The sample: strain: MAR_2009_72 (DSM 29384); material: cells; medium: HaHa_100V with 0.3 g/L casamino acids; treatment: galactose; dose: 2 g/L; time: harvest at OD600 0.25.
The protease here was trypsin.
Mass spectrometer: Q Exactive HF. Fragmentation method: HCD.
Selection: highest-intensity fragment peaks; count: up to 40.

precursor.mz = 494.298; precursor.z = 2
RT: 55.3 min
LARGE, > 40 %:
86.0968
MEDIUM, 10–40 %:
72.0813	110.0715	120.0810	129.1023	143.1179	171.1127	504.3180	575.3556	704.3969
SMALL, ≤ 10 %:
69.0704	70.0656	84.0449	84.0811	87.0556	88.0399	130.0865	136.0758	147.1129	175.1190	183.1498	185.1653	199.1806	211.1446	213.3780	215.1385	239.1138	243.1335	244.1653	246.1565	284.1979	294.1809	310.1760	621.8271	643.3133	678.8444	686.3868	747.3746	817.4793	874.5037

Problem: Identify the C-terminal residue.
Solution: Lysine, i.e. K.

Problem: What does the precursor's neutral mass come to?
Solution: Neutral mass: 986.581 Da; formula: (m/z − 1.00728) × 2.

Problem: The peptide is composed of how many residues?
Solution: The peptide has 9 residues.

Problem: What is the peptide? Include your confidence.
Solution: LGIEAPIFK, secure

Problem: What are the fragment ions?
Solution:
y(1) +K	147.1129
y(2) +F	294.1809
y(4) +PI	504.3180
y(5) +A	575.3556
y(6) +E	704.3969
y(7) +I	817.4793
y(8) +G	874.5037
b(2) +LG	171.1127
b(3) +I	284.1979
y(1)-H2O	129.1023
y(1)-NH3	130.0865
y(6)-H2O	686.3868
a(2)	143.1179
int(PI-CO)	183.1498
int(PI)	211.1446
int(IE-CO)	215.1385
int(IE)	243.1335
P immonium	70.0656
E-H2O immonium	84.0449
K-NH3 immonium	84.0811
L/I immonium	86.0968
F immonium	120.0810

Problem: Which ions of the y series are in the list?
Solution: y1, y2, y4, y5, y6, y7 and y8.

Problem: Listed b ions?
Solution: b2 and b3.